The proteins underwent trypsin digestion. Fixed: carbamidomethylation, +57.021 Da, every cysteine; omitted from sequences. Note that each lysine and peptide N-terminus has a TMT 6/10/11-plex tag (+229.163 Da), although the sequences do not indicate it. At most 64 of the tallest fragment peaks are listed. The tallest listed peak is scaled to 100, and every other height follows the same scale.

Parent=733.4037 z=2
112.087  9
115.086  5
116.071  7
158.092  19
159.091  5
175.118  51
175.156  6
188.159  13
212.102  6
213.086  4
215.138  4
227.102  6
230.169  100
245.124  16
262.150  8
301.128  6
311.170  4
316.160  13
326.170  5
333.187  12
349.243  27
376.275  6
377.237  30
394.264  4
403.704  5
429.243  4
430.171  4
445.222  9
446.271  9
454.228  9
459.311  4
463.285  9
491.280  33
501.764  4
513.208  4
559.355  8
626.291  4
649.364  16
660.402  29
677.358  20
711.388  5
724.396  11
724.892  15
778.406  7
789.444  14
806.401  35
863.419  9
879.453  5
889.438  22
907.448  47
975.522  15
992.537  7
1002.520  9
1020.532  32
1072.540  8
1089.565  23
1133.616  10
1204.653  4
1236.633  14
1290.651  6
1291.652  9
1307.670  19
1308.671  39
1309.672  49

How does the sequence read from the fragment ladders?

The 2+ precursor ion, m/z 733.4037, has neutral mass 1464.793 Da.

y series read C-terminus first; origin at water plus a proton (19.018):
y1 175.118: +156.100 = R
y2 262.150: +87.032 = S
y3 333.187: +71.037 = A
y4 446.271: +113.084 = L/I
y5 559.355: +113.084 = L/I
y6 660.402: +101.047 = T
y7 789.444: +129.042 = E
y8 975.522: +186.078 = W
y9 1089.565: +114.043 = N
Final y -> MH+: 376.24 = F with the terminal +229.16

b ladder (N-terminus first), start = proton (1.007):
b1 377.237: +376.230 = F with the terminal +229.16
b2 491.280: +114.043 = N
b3 677.358: +186.078 = W
b4 806.401: +129.043 = E
b5 907.448: +101.047 = T
b6 1020.532: +113.084 = L/I
b7 1133.616: +113.084 = L/I
b8 1204.653: +71.037 = A
Gap from the last b ion to MH+ - H2O: 243.14 = a gap (could be R + S, in either order)

Match: FNWETLIASR, calculated mass 1464.793 Da. These steps cannot tell L from I.

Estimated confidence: 99%
Matched peaks: 175.118 y1 +R, 262.150 y2 +S, 333.187 y3 +A, 446.271 y4 +I, 559.355 y5 +L, 660.402 y6 +T, 789.444 y7 +E, 975.522 y8 +W, 1089.565 y9 +N, 377.237 b1 +F, 491.280 b2 +N, 677.358 b3 +W, 806.401 b4 +E, 907.448 b5 +T, 1020.532 b6 +L, 1133.616 b7 +I, 1204.653 b8 +A, 158.092 y1-NH3, 245.124 y2-NH3, 316.160 y3-NH3, 429.243 y4-NH3, 1072.540 y9-NH3, 889.438 b5-H2O, 1002.520 b6-H2O, 349.243 a1, 463.285 a2, 649.364 a3, 778.406 a4, 879.453 a5, 992.537 a6, 724.396 precursor-H2O++, 724.892 precursor-NH3++, 215.138 internal TL, 301.128 internal NW, 430.171 internal NWE, 112.087 Imm-R-NH3, 159.091 Imm-W, 230.169 whole tag